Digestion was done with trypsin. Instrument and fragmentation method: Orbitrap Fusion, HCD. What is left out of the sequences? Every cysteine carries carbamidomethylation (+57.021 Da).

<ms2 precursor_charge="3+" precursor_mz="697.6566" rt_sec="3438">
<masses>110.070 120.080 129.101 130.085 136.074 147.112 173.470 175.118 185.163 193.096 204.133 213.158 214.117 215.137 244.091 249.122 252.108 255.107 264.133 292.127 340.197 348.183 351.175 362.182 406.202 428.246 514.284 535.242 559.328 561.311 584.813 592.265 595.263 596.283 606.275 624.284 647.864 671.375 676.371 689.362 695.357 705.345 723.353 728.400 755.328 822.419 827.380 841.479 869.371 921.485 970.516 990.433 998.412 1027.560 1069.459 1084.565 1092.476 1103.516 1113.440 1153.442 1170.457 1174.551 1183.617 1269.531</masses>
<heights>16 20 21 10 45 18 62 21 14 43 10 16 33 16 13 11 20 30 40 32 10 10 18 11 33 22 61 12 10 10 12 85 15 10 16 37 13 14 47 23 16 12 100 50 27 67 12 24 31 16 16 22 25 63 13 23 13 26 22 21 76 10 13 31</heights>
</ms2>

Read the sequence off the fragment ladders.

Precursor m/z 697.6566, charge 3+, neutral mass 2089.948 Da.

y ions, from the C-terminus, starting at water plus a proton (19.018):
y1 175.118: +156.100 = R
y? 406.202: +231.084 = a gap consistent with A + C(+57.02)
y? 535.242: +129.040 = E
y? 592.265: +57.023 = G
y? 755.328: +163.063 = Y
y? 869.371: +114.043 = N
y? 998.412: +129.041 = E
y? 1113.440: +115.028 = D
y? 1170.457: +57.017 = G
y? 1269.531: +99.074 = V
MH+ exceeds the last y ion by 821.42, corresponding to an open gap

Stepping through the b ions from the N-terminus, beginning from a proton (1.007):
b2 252.108: +251.101 = a gap consistent with H + N
b3 351.175: +99.067 = V
b5 624.284: +273.109 = a gap consistent with C(+57.02) + L/I, or S + W
b6 723.353: +99.069 = V
b7 822.419: +99.066 = V
b8 921.485: +99.066 = V

So far the sequence reads [251.101 Da]V[273.109 Da]VVVGDENYGE[231.084 Da]R, with masses in place of the unread parts.

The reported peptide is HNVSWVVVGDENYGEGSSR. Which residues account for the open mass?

251.101 Da is HN, whose residues add up to 251.102.
273.109 Da is SW, whose residues add up to 273.111.
231.084 Da is GSS, whose residues add up to 231.086.
The whole peptide comes to 2089.945 Da, against 2089.948 measured.

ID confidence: 99%
Matched peaks: 110.070 immonium H | 136.074 immonium Y | 175.118 y1 | 214.117 int(NV) | 244.091 int(EN) | 252.108 b2 | 351.175 b3 | 362.182 b6++ | 406.202 y4 | 535.242 y5 | 592.265 y6 | 606.275 b5-H2O | 624.284 b5 | 695.357 a6 | 705.345 b6-H2O | 723.353 b6 | 755.328 y7 | 822.419 b7 | 827.380 y15++ | 869.371 y8 | 921.485 b8 | 998.412 y9 | 1113.440 y10 | 1153.442 y11-NH3 | 1170.457 y11 | 1269.531 y12